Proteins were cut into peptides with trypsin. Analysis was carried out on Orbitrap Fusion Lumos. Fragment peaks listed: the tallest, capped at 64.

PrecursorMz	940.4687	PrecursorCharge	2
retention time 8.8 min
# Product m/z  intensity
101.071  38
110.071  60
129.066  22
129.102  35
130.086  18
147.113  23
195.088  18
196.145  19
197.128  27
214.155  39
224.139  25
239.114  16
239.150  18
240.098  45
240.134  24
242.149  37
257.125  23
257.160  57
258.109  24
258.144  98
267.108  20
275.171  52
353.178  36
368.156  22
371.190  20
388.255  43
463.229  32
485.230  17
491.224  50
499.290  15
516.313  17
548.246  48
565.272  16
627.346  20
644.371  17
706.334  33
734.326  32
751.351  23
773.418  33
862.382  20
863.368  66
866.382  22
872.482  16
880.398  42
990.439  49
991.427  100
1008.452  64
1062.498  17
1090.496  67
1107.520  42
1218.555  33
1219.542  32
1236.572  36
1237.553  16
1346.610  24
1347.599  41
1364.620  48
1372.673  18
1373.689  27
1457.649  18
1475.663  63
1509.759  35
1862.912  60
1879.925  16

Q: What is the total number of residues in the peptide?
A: Peptide length = 15 residues.

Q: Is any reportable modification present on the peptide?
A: None.

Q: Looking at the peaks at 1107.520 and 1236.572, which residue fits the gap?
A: For a gap of 129.052, the match is glutamate (E), with residue mass 129.043.

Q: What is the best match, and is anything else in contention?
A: QLEHGWEQVEQQIQK (99%)

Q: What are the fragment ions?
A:
m/z 101.071: a1
m/z 110.071: H immonium
m/z 129.102: y1-H2O
m/z 130.086: y1-NH3
m/z 147.113: y1
m/z 195.088: internal HG
m/z 214.155: a2
m/z 224.139: b2-H2O
m/z 239.114: internal EH-CO
m/z 240.098: internal EQ-H2O
m/z 242.149: b2
m/z 257.125: internal QQ
m/z 257.160: y2-H2O
m/z 258.109: internal EQ
m/z 258.144: y2-NH3
m/z 267.108: internal EH
m/z 275.171: y2
m/z 353.178: b3-H2O
m/z 371.190: b3
m/z 388.255: y3
m/z 491.224: b4-NH3
m/z 499.290: y4-NH3
m/z 516.313: y4
m/z 548.246: b5-NH3
m/z 565.272: b5
m/z 627.346: y5-NH3
m/z 644.371: y5
m/z 734.326: b6-NH3
m/z 751.351: b6
m/z 773.418: y6
m/z 862.382: b7-H2O
m/z 863.368: b7-NH3
m/z 872.482: y7
m/z 880.398: b7
m/z 990.439: b8-H2O
m/z 991.427: b8-NH3
m/z 1008.452: b8
m/z 1090.496: b9-NH3
m/z 1107.520: b9
m/z 1218.555: b10-H2O
m/z 1219.542: b10-NH3
m/z 1236.572: b10
m/z 1346.610: b11-H2O
m/z 1347.599: b11-NH3
m/z 1364.620: b11
m/z 1372.673: y11
m/z 1475.663: b12-NH3
m/z 1879.925: precursor

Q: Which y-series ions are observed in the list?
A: y1, y2, y3, y4, y5, y6, y7 and y11.

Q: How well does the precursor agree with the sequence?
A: Compared with the calculated m/z (940.4685), the error amounts to +0.2 ppm.